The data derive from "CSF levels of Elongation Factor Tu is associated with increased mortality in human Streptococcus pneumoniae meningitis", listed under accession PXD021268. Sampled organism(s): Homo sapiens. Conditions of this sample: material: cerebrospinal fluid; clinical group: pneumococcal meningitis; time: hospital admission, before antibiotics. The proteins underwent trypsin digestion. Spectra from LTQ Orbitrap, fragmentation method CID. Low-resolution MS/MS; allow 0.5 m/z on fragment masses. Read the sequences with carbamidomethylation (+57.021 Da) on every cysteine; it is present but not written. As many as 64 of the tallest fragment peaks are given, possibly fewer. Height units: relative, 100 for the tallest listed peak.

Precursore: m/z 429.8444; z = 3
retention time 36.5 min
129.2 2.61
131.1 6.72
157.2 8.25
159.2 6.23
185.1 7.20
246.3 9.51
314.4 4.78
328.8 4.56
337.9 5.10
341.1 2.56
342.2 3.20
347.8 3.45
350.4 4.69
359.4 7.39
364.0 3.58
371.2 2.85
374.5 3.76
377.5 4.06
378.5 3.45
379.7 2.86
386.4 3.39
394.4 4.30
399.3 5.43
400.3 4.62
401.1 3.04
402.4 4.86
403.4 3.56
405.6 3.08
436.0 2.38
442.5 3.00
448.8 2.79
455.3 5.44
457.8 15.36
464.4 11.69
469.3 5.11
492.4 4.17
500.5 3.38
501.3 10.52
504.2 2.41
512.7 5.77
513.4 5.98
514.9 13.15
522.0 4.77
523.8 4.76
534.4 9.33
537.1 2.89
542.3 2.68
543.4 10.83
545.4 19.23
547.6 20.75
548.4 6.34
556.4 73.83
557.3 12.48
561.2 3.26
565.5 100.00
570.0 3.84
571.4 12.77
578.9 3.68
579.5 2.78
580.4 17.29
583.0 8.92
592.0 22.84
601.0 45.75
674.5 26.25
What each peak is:
mz,ion
565.5,y9++
556.4,y9-H2O++
601.0,y10++
592.0,y10-H2O++
457.8,b8++
514.9,b9++
571.4,b10++
246.3,b3
Proposed sequence: SASDLTWDNLK with a calcium ion in place of two protons (+37.947 Da) (unlocalised) [0.80]
Neutral mass: 1286.511 Da